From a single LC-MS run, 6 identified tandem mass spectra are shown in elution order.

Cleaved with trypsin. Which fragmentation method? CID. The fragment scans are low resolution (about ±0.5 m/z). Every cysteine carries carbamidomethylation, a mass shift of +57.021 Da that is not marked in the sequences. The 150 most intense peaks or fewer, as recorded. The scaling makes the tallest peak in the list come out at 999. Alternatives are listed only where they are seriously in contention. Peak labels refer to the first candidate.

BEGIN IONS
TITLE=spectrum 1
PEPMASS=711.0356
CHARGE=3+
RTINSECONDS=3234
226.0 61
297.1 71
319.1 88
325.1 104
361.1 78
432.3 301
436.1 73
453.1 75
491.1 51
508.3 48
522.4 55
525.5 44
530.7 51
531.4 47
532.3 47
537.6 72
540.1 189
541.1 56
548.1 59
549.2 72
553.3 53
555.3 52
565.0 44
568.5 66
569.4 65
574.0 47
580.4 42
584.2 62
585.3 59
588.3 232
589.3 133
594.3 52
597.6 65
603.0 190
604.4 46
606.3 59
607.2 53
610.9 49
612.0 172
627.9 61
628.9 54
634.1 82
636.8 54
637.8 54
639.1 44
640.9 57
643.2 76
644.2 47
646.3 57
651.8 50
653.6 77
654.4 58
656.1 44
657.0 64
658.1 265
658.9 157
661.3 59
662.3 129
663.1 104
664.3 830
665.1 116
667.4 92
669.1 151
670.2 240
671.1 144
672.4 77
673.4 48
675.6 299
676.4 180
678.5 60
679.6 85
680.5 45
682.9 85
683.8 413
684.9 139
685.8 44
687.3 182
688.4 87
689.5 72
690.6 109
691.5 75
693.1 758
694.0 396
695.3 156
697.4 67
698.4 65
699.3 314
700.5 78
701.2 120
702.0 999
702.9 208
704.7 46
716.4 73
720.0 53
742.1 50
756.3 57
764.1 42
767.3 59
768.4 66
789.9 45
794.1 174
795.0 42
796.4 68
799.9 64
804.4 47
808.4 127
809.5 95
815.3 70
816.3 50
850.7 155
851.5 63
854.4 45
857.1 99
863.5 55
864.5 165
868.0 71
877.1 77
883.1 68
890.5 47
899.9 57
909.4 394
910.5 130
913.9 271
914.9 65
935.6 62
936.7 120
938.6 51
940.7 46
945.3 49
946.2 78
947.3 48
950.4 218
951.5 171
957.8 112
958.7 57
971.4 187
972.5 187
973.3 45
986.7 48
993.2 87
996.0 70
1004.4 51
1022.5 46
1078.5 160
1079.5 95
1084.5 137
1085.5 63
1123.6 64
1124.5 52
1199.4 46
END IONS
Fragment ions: 549.2 -> y5 | 693.1 -> y7 | 808.4 -> y8 | 909.4 -> y9 | 669.1 -> y13²⁺ | 794.1 -> b8 | 612.0 -> b12²⁺ | 662.3 -> b13²⁺ | 993.2 -> b20²⁺ | 694.0 -> y7 M+1 | 795.0 -> b8 M+1 | 910.5 -> y9 M+1
Candidates:
#1 IKPDPDAGTITITDSGIGMTK 99%
Modifications: none | Chemical formula: C91H155N23O33S | Error: -1.3 ppm | Intensity explained: 16% | Measured neutral mass: 2130.085 Da

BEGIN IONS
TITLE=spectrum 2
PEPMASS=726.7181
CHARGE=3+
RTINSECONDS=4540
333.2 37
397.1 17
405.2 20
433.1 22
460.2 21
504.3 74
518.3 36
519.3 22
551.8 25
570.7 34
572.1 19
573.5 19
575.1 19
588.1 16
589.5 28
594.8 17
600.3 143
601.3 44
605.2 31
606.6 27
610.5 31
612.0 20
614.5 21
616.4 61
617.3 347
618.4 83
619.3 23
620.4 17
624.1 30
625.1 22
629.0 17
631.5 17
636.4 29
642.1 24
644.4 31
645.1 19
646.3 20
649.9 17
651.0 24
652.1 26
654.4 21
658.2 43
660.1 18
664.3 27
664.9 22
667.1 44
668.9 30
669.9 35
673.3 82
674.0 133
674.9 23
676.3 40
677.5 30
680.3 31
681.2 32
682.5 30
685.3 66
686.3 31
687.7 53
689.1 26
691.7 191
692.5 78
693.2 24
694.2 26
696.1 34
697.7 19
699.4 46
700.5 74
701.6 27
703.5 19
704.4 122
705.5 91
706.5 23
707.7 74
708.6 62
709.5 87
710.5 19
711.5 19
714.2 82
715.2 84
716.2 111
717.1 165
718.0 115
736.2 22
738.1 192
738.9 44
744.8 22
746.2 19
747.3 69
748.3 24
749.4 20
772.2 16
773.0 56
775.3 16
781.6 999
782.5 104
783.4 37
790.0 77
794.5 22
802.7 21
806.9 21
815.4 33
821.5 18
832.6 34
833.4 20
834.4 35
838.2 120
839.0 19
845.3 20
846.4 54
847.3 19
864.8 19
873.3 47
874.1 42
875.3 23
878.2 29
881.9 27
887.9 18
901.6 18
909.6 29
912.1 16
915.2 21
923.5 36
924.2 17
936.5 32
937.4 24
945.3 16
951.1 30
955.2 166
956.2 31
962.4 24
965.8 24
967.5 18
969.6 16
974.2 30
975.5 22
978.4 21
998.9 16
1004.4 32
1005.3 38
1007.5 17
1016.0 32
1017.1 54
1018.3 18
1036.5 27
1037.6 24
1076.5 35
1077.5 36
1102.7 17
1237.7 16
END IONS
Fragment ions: 333.2 -> y2 | 600.3 -> y5 | 747.3 -> y6 | 846.4 -> y7 | 738.1 -> y12²⁺ | 781.6 -> y13²⁺ | 838.2 -> y14²⁺ | 955.2 -> y16²⁺ | 504.3 -> b5 | 617.3 -> b6 | 704.4 -> b7 | 1076.5 -> b10 | 716.2 -> b13²⁺ | 601.3 -> y5 M+1 | 618.4 -> b6 M+1 | 748.3 -> y6 M+1 | 847.3 -> y7 M+1
Candidates:
#1 AVVYALSPFQQQVM(+15.99)PGLWK 99%
Modifications: oxidation on M14 | Chemical formula: C103H156N24O26S | Error: -0.9 ppm | Intensity explained: 36% | Measured neutral mass: 2177.132 Da

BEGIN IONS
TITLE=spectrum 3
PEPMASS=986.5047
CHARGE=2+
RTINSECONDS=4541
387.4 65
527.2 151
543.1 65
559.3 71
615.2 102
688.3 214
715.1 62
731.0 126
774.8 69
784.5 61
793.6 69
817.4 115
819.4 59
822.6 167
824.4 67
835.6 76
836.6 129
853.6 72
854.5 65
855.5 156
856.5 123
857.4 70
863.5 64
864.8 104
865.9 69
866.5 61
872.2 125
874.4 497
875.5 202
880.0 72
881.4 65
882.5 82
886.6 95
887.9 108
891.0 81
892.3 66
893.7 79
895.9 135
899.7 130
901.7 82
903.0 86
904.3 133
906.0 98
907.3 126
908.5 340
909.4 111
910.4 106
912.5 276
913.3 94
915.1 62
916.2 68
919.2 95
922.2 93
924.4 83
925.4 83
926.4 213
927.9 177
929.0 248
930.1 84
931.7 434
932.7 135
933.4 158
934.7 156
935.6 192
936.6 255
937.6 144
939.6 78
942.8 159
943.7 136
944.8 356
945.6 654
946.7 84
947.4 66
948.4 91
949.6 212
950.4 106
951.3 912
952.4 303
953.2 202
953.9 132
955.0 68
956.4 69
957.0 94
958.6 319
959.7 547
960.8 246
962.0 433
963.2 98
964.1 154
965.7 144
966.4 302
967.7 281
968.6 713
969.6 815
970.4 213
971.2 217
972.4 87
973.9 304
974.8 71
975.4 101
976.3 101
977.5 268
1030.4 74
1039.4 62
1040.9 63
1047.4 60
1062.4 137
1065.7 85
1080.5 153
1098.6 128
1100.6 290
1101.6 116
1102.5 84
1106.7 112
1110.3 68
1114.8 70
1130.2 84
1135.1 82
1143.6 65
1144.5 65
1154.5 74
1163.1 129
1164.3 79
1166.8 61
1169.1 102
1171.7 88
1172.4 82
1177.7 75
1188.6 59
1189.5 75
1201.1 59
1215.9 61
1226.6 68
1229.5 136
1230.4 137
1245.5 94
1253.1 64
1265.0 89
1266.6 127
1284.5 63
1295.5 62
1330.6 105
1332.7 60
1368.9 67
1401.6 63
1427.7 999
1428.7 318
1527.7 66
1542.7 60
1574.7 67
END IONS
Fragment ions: 387.4 -> y3 | 559.3 -> y5 | 688.3 -> y6 | 817.4 -> y7 | 874.4 -> y8 | 1100.6 -> y10 | 1229.5 -> y11 | 1330.6 -> y12 | 1427.7 -> y13 | 1574.7 -> y14 | 836.6 -> y15²⁺ | 908.5 -> y17²⁺ | 1098.6 -> b11 | 1284.5 -> b13 | 527.2 -> b6-H2O | 1080.5 -> b11-H2O | 1266.6 -> b13-H2O | 977.5 -> p-H2O²⁺ | 875.5 -> y8 M+1 | 1101.6 -> y10 M+1 | 1428.7 -> y13 M+1
Candidates:
#1 VGSGPFPTELLGEEGDVLR 99%
Modifications: none | Chemical formula: C87H138N22O30 | Error: -0.0 ppm | Intensity explained: 20% | Measured neutral mass: 1970.995 Da

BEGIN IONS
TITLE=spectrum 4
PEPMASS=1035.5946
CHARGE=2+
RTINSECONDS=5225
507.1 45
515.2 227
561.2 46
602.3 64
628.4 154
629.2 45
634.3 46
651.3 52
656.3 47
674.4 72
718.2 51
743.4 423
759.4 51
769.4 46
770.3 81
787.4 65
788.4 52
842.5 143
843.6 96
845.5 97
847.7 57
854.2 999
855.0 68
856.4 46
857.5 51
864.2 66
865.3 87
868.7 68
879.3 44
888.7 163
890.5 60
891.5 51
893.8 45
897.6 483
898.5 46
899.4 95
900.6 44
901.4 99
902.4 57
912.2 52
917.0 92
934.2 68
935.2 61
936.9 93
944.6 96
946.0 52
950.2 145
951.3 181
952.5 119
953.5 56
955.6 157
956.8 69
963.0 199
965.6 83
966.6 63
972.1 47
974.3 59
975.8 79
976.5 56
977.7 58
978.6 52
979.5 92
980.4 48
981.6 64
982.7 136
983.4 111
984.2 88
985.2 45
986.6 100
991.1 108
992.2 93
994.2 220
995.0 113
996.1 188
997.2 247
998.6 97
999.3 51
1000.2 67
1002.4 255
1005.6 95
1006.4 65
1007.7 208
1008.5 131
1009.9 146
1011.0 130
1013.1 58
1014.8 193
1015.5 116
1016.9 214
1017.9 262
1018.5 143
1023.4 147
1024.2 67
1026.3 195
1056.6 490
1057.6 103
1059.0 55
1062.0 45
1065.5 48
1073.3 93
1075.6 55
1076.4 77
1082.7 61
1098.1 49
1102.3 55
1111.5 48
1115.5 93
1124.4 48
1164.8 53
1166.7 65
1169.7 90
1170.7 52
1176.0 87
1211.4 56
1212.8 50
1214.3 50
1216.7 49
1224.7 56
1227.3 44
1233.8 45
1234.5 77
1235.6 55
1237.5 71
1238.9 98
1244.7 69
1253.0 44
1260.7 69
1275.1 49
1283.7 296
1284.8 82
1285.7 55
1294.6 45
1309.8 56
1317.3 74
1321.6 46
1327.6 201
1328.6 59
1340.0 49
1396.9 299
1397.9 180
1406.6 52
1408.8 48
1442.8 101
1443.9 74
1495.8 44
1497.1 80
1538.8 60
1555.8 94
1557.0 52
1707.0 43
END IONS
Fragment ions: 515.2 -> y5 | 628.4 -> y6 | 743.4 -> y7 | 842.5 -> y8 | 955.6 -> y9 | 1056.6 -> y10 | 1169.7 -> y11 | 1283.7 -> y12 | 1396.9 -> y13 | 1495.8 -> y14 | 1707.0 -> y16 | 854.2 -> y16²⁺ | 897.6 -> y17²⁺ | 674.4 -> b6 | 787.4 -> b7 | 901.4 -> b8 | 1115.5 -> b10 | 1327.6 -> b12 | 1442.8 -> b13 | 1555.8 -> b14 | 656.3 -> b6-H2O | 769.4 -> b7-H2O | 770.3 -> b7-NH3 | 1309.8 -> b12-H2O | 1538.8 -> b14-NH3 | 759.4 -> a7 | 986.6 -> a9 | 629.2 -> y6 M+1 | 843.6 -> y8 M+1 | 902.4 -> b8 M+1 | 1057.6 -> y10 M+1 | 1170.7 -> y11 M+1 | 1284.8 -> y12 M+1 | 1328.6 -> b12 M+1 | 1397.9 -> y13 M+1 | 1443.9 -> b13 M+1 | 1557.0 -> b14 M+1
Candidates:
#1 IYSPNVLNITLVDLPGITK 99%
Modifications: none | Chemical formula: C96H160N22O28 | Error: -1.3 ppm | Intensity explained: 38% | Measured neutral mass: 2069.175 Da

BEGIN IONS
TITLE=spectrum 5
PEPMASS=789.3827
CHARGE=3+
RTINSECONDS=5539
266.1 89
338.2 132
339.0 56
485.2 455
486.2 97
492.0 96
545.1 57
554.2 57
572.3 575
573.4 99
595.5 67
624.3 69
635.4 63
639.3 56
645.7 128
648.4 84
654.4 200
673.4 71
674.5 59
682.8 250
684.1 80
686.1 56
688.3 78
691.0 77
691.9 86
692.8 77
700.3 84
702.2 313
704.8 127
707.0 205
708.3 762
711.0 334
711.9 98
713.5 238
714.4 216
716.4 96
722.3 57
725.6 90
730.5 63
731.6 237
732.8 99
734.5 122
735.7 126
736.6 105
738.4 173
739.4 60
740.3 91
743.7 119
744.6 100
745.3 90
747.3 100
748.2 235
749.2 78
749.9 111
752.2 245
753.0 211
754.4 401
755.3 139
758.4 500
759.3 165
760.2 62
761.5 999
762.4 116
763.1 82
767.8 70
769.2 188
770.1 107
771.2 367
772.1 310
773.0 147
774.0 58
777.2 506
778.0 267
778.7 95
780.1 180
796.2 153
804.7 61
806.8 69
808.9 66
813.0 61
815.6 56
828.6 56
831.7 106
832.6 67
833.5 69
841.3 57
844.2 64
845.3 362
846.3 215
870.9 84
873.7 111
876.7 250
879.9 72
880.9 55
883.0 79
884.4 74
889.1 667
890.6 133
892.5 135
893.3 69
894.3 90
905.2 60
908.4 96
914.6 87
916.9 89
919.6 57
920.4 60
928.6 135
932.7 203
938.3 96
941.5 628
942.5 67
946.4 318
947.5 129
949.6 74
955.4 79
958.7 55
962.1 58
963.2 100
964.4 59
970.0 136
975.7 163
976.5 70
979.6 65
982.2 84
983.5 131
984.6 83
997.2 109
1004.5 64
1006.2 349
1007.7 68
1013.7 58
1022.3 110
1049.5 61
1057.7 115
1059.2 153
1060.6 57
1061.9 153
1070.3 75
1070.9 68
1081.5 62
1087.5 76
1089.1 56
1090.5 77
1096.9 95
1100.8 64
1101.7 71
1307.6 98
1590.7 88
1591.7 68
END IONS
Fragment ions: 338.2 -> y2 | 485.2 -> y3 | 572.3 -> y4 | 758.4 -> y5 | 845.3 -> y6 | 946.4 -> y7 | 1022.3 -> y17²⁺ | 1049.5 -> b10 | 1307.6 -> b12 | 654.4 -> b12²⁺ | 711.0 -> b13²⁺ | 761.5 -> b14²⁺ | 941.5 -> b17²⁺ | 740.3 -> y5-H2O | 1590.7 -> b15-H2O | 1006.2 -> b18-H2O²⁺ | 702.2 -> b7 or b13-H2O²⁺ | 889.1 -> b16-H2O²⁺ or y14²⁺ | 486.2 -> y3 M+1 | 573.4 -> y4 M+1 | 846.3 -> y6 M+1 | 947.5 -> y7 M+1 | 1591.7 -> b15-H2O M+1
Candidates:
#1 EPPPAPLFEAEELTSWSFYR 99%
Modifications: none | Chemical formula: C112H156N24O33 | Error: -0.2 ppm | Intensity explained: 32% | Measured neutral mass: 2365.126 Da

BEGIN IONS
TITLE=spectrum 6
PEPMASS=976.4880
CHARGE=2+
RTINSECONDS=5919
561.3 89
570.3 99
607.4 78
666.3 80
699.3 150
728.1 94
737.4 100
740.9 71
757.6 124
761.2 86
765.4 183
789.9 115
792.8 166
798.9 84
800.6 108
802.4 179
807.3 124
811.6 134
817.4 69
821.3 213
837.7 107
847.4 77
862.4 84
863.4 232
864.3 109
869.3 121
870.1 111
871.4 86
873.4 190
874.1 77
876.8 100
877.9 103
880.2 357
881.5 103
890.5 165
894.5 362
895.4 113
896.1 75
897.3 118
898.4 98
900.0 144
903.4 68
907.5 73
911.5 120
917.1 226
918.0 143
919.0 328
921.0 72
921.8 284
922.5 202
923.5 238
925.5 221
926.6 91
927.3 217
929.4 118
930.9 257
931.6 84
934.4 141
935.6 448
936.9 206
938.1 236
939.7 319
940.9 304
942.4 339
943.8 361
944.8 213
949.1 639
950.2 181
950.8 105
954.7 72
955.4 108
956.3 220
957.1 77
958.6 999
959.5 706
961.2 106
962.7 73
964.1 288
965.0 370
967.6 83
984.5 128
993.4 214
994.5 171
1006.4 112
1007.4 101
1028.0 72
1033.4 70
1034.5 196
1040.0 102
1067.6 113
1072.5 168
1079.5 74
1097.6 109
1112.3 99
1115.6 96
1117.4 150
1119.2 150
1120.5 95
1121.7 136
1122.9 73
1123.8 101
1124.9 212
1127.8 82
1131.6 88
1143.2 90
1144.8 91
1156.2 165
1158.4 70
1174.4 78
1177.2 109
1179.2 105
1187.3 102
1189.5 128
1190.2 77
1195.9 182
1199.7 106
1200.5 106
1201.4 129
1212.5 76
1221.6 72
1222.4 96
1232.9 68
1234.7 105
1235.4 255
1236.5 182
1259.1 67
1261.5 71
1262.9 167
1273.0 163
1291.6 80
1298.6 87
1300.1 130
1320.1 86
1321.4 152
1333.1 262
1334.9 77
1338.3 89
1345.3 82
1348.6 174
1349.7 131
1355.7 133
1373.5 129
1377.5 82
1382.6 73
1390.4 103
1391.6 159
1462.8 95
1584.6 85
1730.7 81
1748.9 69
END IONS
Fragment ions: 765.4 -> y7 | 880.2 -> y8 | 993.4 -> y9 | 1235.4 -> y11 | 1348.6 -> y12 | 1072.5 -> b9 | 1391.6 -> b12 | 1748.9 -> b15 | 699.3 -> b6-H2O | 942.4 -> b8-NH3 | 1373.5 -> b12-H2O | 1730.7 -> b15-H2O | 561.3 -> y5 or y10²⁺ | 967.6 -> p-H2O²⁺ | 994.5 -> y9 M+1 | 1236.5 -> y11 M+1 | 1349.7 -> y12 M+1
Candidates:
#1 TLM(+15.99)ELLNQLDGFDELGK 99%
Modifications: oxidation on M3 | Chemical formula: C85H138N20O30S | Error: +0.3 ppm | Intensity explained: 13% | Measured neutral mass: 1950.961 Da